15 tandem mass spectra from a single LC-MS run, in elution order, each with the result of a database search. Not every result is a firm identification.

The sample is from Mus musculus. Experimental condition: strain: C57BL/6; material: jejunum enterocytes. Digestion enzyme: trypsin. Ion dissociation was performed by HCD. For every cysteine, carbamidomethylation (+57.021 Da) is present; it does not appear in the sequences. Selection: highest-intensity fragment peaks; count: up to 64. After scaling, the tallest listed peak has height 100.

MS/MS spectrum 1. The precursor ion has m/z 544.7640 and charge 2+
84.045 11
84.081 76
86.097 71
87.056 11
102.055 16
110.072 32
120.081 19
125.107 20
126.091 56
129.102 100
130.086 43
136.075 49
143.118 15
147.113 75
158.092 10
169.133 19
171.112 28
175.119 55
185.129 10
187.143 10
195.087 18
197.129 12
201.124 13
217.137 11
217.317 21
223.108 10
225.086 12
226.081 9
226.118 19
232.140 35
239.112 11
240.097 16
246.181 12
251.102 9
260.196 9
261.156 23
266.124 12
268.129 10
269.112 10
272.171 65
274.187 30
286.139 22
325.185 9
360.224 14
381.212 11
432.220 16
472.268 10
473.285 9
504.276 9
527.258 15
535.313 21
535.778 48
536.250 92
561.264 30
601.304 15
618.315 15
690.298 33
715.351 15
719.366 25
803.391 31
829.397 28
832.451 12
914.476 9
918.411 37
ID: [+42.0106]-KDLEEAEGR
How sure: 90%
Protein's organism: Mus musculus
Explained peaks: 84.045 immonium E-H2O; 84.081 immonium K-NH3; 86.097 immonium L/I; 102.055 immonium E; 143.118 a1; 158.092 y1-NH3; 171.112 b1; 175.119 y1; 232.140 y2; 268.129 b2-H2O; 269.112 b2-NH3; 286.139 b2; 381.212 b3-H2O; 432.220 y4; 536.250 precursor-NH3++; 561.264 y5; 690.298 y6; 803.391 y7; 918.411 y8

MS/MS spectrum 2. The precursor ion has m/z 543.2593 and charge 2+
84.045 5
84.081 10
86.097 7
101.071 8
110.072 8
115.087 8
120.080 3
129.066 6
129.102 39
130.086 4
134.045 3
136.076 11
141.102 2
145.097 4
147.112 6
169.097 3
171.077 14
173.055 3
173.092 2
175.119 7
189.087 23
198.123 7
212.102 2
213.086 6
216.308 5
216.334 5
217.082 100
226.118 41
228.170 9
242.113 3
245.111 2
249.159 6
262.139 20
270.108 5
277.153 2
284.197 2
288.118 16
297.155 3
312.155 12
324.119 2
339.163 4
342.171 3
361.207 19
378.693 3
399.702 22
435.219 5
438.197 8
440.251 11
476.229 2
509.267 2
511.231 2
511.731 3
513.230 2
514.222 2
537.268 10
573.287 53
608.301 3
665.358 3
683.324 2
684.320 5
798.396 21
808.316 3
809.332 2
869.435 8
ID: TDAPQPDVKD
How sure: 99%
Protein's organism: Mus musculus
Explained peaks: 84.045 immonium Q-NH3; 84.081 immonium K-NH3; 101.071 immonium Q; 134.045 y1; 141.102 int AP-CO; 169.097 int AP; 189.087 a2; 198.123 int PQ-CO; 213.086 int PD; 217.082 b2; 226.118 int PQ; 228.170 int VK; 245.111 y2-NH3; 262.139 y2; 270.108 b3-H2O; 288.118 b3; 297.155 int APQ; 312.155 int PDV; 342.171 y6-H2O++; 361.207 y3; 399.702 y7++; 435.219 y8++; 438.197 int PQPD; 440.251 int PDVK; 476.229 y4; 513.230 b5; 537.268 int PQPDV; 573.287 y5; 665.358 int PQPDVK; 684.320 y6-NH3; 798.396 y7; 869.435 y8

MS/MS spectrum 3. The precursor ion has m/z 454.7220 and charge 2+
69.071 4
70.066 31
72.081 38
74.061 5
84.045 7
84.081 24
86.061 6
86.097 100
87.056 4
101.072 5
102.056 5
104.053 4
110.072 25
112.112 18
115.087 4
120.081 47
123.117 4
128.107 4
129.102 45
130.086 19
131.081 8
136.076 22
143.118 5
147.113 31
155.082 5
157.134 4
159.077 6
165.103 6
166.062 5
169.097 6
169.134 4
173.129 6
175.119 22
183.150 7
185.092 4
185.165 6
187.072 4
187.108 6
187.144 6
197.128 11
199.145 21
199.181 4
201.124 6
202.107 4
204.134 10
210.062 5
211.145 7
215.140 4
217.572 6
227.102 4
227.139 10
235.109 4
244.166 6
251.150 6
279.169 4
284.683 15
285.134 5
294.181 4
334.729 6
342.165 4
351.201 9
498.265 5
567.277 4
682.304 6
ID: [+26.0157]-ISDSEGFK
How sure: 65%
Explained peaks: 84.045 immonium E-H2O; 84.081 immonium K-NH3; 86.097 immonium L/I; 102.056 immonium E; 112.112 a1; 120.081 immonium F; 129.102 y1-H2O; 130.086 y1-NH3; 147.113 y1; 199.145 a2; 227.139 b2; 294.181 y2; 342.165 b3; 351.201 y3; 567.277 y5; 682.304 y6

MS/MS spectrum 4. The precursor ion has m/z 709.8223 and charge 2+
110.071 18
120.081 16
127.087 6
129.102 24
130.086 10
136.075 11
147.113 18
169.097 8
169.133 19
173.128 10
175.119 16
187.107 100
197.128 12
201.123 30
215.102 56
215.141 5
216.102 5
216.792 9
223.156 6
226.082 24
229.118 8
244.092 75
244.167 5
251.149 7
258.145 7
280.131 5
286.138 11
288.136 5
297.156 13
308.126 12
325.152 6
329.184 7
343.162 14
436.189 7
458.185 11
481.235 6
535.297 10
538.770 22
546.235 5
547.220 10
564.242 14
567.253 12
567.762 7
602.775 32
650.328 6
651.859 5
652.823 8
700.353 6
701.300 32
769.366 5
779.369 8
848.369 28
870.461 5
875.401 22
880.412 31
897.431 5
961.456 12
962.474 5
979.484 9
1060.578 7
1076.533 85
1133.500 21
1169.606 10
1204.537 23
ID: DVAGDIFHQQ[+0.9840]CK
How sure: 90%
Other candidates: DVAGDIFHQ[+0.9840]QCK, 10%
These differ only in where the modification sits.
Protein's organism: Mus musculus
Explained peaks, assuming the first: 110.071 immonium H; 120.081 immonium F; 129.102 y1-H2O; 130.086 y1-NH3; 147.113 y1; 187.107 a2; 201.123 int DI-CO; 215.102 b2; 229.118 int DI; 244.092 int AGD; 258.145 a3; 286.138 b3; 325.152 b4-H2O; 343.162 b4; 436.189 y3; 458.185 b5; 481.235 y7++; 546.235 y4-H2O; 547.220 y4-NH3; 564.242 y4; 567.253 y9++; 602.775 y10++; 701.300 y5; 848.369 y6; 961.456 y7; 1133.500 y9; 1204.537 y10

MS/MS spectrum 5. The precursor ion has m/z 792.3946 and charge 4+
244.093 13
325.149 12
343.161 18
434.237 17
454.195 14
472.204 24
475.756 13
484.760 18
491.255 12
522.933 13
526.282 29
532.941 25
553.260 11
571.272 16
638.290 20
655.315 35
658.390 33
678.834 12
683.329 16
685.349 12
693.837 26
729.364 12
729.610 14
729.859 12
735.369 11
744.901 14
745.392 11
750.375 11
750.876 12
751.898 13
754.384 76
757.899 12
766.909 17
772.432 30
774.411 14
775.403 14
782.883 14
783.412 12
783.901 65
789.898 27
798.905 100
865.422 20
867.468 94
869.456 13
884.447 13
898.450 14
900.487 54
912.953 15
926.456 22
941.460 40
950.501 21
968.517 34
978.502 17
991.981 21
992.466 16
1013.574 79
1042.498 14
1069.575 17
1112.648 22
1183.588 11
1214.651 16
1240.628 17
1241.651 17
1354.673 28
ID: AGEFAAPGALELSAATASASQAKLS[+79.9663]PSSSPRR
How sure: 20%
Other candidates: AGEFAAPGALELSAATASASQAKLSPSSS[+79.9663]PRR, 15%; AGEFAAPGALELSAATASASQAKLSPSS[+79.9663]SPRR, 5%
These differ only in where the modification sits.
Explained peaks, assuming the first: 484.760 y9-H3PO4++; 941.460 y18++; 968.517 y9-H3PO4; 1042.498 b23-NH3++

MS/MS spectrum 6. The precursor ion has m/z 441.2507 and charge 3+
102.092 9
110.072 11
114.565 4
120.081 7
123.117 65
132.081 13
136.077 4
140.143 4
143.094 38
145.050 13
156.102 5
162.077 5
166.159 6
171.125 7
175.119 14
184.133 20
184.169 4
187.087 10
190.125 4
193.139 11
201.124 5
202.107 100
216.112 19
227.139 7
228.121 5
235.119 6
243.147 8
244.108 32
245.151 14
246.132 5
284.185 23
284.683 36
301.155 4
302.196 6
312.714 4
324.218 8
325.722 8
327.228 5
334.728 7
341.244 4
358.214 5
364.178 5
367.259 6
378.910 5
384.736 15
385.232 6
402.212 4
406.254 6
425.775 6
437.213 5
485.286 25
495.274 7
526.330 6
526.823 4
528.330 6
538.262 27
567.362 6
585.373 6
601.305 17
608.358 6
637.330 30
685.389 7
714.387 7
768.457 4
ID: HPFLLLGT[-18.0106]TANR
How sure: 20%
Other candidates: HPFLLLGTT[-18.0106]ANR, 20%
These differ only in where the modification sits.
Explained peaks, assuming the first: 110.072 immonium H; 120.081 immonium F; 175.119 y1; 235.119 b2; 301.155 y6++; 364.178 b3-H2O; 495.274 b4; 601.305 y6; 608.358 b5; 714.387 y7

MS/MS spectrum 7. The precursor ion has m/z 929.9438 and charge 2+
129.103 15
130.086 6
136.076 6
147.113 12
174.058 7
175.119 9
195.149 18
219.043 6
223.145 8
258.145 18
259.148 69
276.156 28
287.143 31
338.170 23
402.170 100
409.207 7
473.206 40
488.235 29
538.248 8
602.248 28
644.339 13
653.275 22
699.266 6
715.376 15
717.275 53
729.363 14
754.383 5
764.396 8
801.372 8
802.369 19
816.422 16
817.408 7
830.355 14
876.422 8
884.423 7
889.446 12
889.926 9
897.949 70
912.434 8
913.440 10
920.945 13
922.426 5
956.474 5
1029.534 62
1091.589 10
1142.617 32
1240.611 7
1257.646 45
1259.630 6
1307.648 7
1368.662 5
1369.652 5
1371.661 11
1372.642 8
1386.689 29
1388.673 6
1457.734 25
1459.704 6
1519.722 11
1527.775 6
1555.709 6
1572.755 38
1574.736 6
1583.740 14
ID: [+42.0106]-MLDAEDIVNTARPDEK
How sure: 90%
Protein's organism: Mus musculus
Explained peaks: 129.103 y1-H2O; 130.086 y1-NH3; 147.113 y1; 174.058 b1; 258.145 y2-H2O; 259.148 a2; 276.156 y2; 287.143 b2; 402.170 b3; 473.206 b4; 488.235 y4; 602.248 b5; 644.339 y5; 699.266 b6-H2O; 715.376 y6; 717.275 b6; 729.363 y13++; 802.369 a7; 816.422 y7; 830.355 b7; 913.440 y8-NH3; 920.945 precursor-H2O++; 1029.534 y9; 1142.617 y10; 1240.611 y11-NH3; 1257.646 y11; 1369.652 y12-NH3; 1371.661 b12; 1386.689 y12; 1457.734 y13; 1572.755 y14; 1583.740 b14

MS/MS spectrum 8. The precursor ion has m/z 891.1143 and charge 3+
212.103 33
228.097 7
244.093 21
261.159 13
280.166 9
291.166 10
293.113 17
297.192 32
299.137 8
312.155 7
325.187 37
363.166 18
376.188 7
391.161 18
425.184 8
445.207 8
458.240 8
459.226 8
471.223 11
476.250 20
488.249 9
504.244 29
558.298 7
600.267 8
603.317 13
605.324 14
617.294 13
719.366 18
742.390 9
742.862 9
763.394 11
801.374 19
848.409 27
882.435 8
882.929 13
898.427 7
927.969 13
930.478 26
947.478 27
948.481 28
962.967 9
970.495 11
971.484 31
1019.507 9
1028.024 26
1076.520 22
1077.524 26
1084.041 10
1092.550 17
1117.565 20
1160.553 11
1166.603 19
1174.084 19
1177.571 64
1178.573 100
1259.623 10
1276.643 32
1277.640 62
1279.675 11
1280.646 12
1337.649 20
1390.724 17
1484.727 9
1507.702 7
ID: [+26.0157]-QGLYELSANNFELHVSQGNHFIK
How sure: 40%
Explained peaks: 212.103 b2; 297.192 a3; 325.187 b3; 391.161 int NFE; 471.223 b4-NH3; 488.249 b4; 504.244 int NFEL; 600.267 b5-NH3; 617.294 b5; 927.969 y16++; 930.478 y8; 962.967 y17-NH3++; 971.484 y17++; 1019.507 y18-NH3++; 1028.024 y18++; 1084.041 y19-NH3++; 1092.550 y19++; 1166.603 y10; 1174.084 y20++; 1279.675 y11; 1390.724 y12-H2O

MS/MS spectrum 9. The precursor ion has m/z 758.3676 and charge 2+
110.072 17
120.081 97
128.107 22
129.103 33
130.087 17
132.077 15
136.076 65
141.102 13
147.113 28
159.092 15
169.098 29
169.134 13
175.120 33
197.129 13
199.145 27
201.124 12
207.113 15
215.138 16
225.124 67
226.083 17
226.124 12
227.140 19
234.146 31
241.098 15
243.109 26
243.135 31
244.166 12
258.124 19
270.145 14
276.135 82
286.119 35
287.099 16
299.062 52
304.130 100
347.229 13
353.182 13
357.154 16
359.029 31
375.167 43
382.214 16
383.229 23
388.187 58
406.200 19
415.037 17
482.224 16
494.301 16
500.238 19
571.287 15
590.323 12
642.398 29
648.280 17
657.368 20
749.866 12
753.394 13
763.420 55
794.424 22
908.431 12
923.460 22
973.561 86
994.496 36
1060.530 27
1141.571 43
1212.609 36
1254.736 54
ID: [+42.0106]-NFAFAEHYFLSK
How sure: 60%
Explained peaks: 110.072 immonium H; 120.081 immonium F; 129.103 y1-H2O; 130.087 y1-NH3; 136.076 immonium Y; 147.113 y1; 201.124 int LS; 234.146 y2; 276.135 a2; 286.119 b2-H2O; 287.099 b2-NH3; 304.130 b2; 347.229 y3; 357.154 b3-H2O; 375.167 b3; 494.301 y4; 571.287 y9++; 657.368 y5; 749.866 precursor-NH3++; 794.424 y6; 923.460 y7; 994.496 y8; 1141.571 y9; 1212.609 y10

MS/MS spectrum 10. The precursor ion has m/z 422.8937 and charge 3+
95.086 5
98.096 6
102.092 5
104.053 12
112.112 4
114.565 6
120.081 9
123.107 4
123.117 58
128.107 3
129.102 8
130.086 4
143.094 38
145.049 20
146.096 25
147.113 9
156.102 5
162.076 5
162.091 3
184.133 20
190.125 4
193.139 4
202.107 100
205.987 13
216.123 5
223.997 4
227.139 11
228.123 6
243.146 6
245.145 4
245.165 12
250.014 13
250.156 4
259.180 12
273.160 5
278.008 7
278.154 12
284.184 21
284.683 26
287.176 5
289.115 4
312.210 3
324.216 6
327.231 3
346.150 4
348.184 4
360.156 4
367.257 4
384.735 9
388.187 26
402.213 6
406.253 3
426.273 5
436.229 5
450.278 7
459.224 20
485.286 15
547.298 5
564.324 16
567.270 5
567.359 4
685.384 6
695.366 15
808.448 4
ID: [+26.0157]-VFDAIMNFRK
How sure: 90%
Protein's organism: Mus musculus
Explained peaks: 98.096 a1; 104.053 immonium M; 120.081 immonium F; 129.102 y1-H2O; 130.086 y1-NH3; 147.113 y1; 245.165 a2; 273.160 b2; 348.184 y5++; 388.187 b3; 450.278 y3; 459.224 b4; 547.298 y4-NH3; 564.324 y4; 695.366 y5; 808.448 y6

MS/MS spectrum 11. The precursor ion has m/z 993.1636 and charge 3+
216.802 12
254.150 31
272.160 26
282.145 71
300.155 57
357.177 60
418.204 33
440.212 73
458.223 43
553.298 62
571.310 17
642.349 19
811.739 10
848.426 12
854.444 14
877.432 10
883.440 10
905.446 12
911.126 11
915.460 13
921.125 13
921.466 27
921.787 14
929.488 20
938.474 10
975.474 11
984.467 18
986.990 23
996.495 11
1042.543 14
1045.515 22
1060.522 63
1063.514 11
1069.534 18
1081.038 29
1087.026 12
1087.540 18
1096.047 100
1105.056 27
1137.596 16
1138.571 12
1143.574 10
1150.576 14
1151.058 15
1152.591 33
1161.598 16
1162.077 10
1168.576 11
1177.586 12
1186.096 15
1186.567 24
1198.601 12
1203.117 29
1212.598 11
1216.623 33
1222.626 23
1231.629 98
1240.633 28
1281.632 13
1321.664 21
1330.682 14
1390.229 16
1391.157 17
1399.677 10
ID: not identified

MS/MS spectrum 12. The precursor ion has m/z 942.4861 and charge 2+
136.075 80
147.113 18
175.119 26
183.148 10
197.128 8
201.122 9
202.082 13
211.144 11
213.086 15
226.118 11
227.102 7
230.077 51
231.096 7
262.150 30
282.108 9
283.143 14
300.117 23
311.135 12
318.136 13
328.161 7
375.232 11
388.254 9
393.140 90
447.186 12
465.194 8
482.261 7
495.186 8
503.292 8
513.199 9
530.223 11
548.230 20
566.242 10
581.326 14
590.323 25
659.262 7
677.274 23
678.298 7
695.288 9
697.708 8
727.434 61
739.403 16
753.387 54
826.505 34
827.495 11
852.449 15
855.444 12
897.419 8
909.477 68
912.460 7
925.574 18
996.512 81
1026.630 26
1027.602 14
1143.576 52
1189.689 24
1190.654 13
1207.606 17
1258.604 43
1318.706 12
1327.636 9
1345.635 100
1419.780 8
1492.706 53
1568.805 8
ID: [+42.0106]-TSSFTEYTVVPEIAAVK
How sure: 85%
Protein's organism: Mus musculus
Explained peaks: 136.075 immonium Y; 147.113 y1; 213.086 b2-H2O; 231.096 b2; 300.117 b3-H2O; 318.136 b3; 388.254 y4; 447.186 b4-H2O; 465.194 b4; 482.261 int PEIAA; 548.230 b5-H2O; 566.242 b5; 581.326 int PEIAAV; 677.274 b6-H2O; 695.288 b6; 727.434 y7; 826.505 y8; 925.574 y9; 1026.630 y10; 1189.689 y11; 1318.706 y12; 1419.780 y13

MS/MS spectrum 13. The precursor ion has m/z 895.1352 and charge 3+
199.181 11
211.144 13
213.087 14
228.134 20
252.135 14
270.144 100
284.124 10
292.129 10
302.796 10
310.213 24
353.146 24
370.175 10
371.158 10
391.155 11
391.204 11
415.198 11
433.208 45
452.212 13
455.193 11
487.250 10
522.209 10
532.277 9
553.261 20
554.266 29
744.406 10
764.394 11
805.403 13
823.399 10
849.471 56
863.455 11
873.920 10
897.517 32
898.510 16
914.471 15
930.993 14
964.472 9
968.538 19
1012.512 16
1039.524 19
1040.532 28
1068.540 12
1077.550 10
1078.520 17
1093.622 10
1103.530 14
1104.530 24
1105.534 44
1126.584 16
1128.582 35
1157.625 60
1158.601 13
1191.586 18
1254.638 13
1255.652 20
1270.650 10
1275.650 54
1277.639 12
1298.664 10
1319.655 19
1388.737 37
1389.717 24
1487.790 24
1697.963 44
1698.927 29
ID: [+42.0106]-LNYVQYYPIVIFCAPESRPALK
How sure: 75%
Explained peaks: 211.144 int PI; 228.134 int VQ; 252.135 b2-H2O; 270.144 b2; 292.129 int QY; 310.213 int PIV; 415.198 b3-H2O; 433.208 b3; 455.193 int QYY; 532.277 b4; 744.406 y13++; 823.399 b6; 849.471 y15++; 897.517 y8; 930.993 y16++; 968.538 y9; 1128.582 y10; 1255.652 y21-H2O++; 1275.650 y11; 1277.639 b10-H2O; 1388.737 y12; 1487.790 y13

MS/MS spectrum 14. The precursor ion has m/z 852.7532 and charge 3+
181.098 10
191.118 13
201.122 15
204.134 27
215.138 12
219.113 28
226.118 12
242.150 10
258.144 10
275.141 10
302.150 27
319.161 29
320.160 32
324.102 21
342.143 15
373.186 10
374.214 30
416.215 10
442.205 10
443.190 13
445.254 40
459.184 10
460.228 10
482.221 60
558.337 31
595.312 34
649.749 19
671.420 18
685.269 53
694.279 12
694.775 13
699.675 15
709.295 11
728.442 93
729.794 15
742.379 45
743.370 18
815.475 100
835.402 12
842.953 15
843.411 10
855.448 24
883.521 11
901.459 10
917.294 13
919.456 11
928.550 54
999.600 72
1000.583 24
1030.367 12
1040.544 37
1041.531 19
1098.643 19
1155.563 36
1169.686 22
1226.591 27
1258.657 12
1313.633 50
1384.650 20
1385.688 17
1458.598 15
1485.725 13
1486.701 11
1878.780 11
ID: YCTFN[+0.9840]DDIQGTAAVALSGLLAAQR
How sure: 90%
Protein's organism: Mus musculus
Explained peaks: 242.150 int AAV; 258.144 int LSG; 324.102 b2; 374.214 y3; 445.254 y4; 558.337 y5; 671.420 y6; 728.442 y7; 815.475 y8; 917.294 b7; 928.550 y9; 999.600 y10; 1030.367 b8; 1098.643 y11; 1169.686 y12; 1458.598 b13

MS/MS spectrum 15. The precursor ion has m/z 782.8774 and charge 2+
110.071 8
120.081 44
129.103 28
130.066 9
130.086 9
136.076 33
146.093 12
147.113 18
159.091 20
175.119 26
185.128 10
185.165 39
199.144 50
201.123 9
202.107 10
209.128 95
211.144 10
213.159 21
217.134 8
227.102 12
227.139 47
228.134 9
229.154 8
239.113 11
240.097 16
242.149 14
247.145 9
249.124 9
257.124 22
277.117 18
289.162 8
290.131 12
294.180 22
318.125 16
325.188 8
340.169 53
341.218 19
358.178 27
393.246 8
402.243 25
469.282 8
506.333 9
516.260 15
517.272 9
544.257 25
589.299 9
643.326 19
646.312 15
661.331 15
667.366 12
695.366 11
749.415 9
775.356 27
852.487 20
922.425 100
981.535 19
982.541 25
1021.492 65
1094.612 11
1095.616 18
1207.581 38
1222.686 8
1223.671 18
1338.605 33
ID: [+26.0157]-VTMWVFEEDIGGR
How sure: 85%
Protein's organism: Mus musculus
Explained peaks: 120.081 immonium F; 159.091 immonium W; 175.119 y1; 199.144 a2; 209.128 b2-H2O; 227.139 b2; 228.134 int IGG; 247.145 int VF; 249.124 int FE-CO; 277.117 int FE; 289.162 y3; 290.131 int MW-CO; 318.125 int MW; 340.169 b3-H2O; 358.178 b3; 402.243 y4; 516.260 a4; 517.272 y5; 544.257 b4; 643.326 b5; 646.312 y6; 775.356 y7; 922.425 y8; 1021.492 y9; 1207.581 y10; 1338.605 y11